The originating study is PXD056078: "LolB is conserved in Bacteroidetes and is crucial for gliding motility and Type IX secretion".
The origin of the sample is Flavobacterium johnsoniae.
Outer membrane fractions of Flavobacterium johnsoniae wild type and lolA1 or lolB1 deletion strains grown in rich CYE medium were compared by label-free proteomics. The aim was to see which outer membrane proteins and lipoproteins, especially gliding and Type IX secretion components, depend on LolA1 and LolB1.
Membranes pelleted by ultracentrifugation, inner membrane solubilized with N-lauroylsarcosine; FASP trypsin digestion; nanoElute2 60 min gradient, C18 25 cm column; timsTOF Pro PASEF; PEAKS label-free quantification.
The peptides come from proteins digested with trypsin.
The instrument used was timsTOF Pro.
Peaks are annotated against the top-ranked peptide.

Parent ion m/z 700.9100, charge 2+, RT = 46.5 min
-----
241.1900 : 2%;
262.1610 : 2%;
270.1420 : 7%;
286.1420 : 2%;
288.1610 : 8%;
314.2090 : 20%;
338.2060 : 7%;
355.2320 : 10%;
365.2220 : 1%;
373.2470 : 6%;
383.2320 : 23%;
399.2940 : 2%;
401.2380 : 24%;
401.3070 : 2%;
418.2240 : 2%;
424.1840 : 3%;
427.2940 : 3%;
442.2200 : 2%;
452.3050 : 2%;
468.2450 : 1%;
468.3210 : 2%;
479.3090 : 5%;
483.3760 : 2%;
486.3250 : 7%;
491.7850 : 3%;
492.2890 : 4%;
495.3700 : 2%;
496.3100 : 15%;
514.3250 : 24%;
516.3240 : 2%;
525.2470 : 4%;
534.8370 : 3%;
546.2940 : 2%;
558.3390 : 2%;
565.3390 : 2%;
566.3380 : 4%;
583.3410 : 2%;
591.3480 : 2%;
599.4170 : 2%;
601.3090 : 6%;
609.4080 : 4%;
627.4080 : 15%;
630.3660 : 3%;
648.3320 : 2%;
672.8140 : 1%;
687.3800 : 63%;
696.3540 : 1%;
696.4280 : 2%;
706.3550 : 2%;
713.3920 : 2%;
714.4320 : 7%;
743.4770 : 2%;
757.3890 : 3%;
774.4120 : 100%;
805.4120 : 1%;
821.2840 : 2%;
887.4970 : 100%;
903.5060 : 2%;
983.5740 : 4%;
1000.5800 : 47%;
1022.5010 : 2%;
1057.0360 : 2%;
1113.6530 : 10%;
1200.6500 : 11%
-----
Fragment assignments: 270.1420 = b3-H2O+; 314.2090 = internal LSL; 373.2470 = a4+; 383.2320 = b4-H2O+; 401.2380 = b4+; 427.2940 = internal LSLI; 491.7850 = y9-H2O++; 496.3100 = b5-H2O+; 514.3250 = b5+; 599.4170 = a6+; 627.4080 = b6+; 687.3800 = y6+; 696.4280 = b7-H2O+; 757.3890 = y7-NH3+; 774.4120 = y7+; 887.4970 = y8+; 1000.5800 = y9+
Putative peptide: SLSLILSGDQVLR - high
Modified residues: none; Molecular formula: C61H109N17O20; Calculated mass: 1399.8035 Da; Precursor mass error: +1.4 ppm; Explained intensity: 74%; Backbone bonds with an ion: 4 of 12; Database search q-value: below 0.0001; Protein: Protein nucleotidyltransferase YdiU (ydiU, A5FG48); Residues: 163-175; Order not fixed by the main ion series: S1-L4, G8-R13